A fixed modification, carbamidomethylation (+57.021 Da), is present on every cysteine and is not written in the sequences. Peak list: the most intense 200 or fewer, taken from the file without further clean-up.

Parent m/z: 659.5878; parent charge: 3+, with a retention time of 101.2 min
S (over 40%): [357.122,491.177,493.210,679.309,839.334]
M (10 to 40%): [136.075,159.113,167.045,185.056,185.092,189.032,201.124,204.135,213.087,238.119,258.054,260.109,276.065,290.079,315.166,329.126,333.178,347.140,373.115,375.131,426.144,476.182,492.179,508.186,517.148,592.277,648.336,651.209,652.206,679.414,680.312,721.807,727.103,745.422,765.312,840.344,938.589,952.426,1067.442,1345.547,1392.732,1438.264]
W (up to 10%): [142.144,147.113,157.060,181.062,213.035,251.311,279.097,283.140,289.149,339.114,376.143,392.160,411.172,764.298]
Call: (+27.99)-CSVCPDYDLCSVCEGK (confidence 0.85)
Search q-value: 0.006; From protein: Sequestosome-1 (SQSTM1, Q13501); Neutral mass: 1975.742 Da
Peak assignments:
  136.075 Y immonium
  147.113 y1
  185.092 internal PD-CO
  189.032 b1
  204.135 y2
  213.087 internal PD
  258.054 b2-H2O
  260.109 internal VC
  276.065 b2
  279.097 internal DY
  290.079 internal CE
  315.166 y3-H2O
  333.178 y3
  347.140 a3
  357.122 b3-H2O
  373.115 internal CPD
  375.131 b3
  411.172 y7-H2O^2+
  476.182 y4-NH3
  491.177 internal PDYD
  492.179 internal PDYD iso1
  493.210 y4
  517.148 b4-H2O
  592.277 y5
  679.309 y6
  680.312 y6 iso1
  721.807 y12^2+
  764.298 internal PDYDLC
  839.334 y7
  840.344 y7 iso1
  952.426 y8
  1067.442 y9
  1345.547 y11

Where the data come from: Sample: Homo sapiens. Sample details: material: cell line lysate, R-catcher-enriched proteins; treatment: R-catcher pull-down (N-terminal arginylation binder); extract: whole-protein tryptic digest, high-pH RPLC fractionated; fraction: high-pH fraction 05. Protein cleavage by trypsin. Precursors were fragmented using HCD; instrument: Q Exactive.